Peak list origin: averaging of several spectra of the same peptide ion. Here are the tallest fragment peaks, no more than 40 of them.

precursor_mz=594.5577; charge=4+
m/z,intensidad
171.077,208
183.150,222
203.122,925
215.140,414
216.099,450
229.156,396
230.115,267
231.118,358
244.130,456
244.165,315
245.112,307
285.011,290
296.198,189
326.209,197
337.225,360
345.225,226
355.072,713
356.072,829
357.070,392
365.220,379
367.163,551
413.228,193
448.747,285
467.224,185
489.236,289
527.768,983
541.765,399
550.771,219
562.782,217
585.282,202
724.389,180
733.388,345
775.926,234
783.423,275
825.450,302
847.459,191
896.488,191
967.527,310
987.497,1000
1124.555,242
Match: ATLKPEGQAALDQLYSQLSNLD
Confidence: 60%
Also possible: none of these (confidence 40%)
Peak labels: b8+ at 825.450 | b8++ at 413.228 | b9+ at 896.488 | b9++ at 448.747 | b10+ at 967.527

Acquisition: The sample derives from Escherichia coli. Frag. method: HCD.